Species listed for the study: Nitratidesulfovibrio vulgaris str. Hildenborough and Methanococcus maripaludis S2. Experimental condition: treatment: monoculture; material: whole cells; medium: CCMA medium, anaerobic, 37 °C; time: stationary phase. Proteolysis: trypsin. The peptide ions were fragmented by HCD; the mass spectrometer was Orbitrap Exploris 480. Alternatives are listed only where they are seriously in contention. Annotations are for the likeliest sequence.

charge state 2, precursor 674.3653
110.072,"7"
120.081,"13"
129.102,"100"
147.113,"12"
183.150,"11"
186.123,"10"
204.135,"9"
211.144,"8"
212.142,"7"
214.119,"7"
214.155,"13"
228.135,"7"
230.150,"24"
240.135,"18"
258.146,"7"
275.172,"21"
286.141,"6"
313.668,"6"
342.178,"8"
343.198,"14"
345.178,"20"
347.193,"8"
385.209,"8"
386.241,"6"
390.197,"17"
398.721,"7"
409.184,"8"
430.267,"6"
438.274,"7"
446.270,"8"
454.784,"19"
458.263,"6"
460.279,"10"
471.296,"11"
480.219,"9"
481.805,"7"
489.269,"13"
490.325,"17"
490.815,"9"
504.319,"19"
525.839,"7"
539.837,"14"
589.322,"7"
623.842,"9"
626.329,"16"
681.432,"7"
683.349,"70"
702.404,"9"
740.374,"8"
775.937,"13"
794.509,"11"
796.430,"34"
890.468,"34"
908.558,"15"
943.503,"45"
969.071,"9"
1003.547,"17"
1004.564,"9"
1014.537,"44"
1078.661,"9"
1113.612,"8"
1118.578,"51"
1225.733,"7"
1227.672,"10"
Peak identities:
147.113: y1
347.193: y3
460.279: y4
589.322: y5
702.404: y6
890.468: y8
1003.547: y9
1118.578: y10
623.842: y11²⁺
230.150: b2
345.178: b3
458.263: b4
129.102: y1-H2O
258.146: y2-H2O
343.198: y6-NH3²⁺
212.142: b2-H2O
430.267: a4
286.141: DIG internal
ID: TKDIGMLELAEK
Match confidence: very strong, 99%
Other possibilities: -
Mods: none
Molecular formula: C58H102N14O20S
Precursor error: +3.3 ppm
Explained intensity: 35%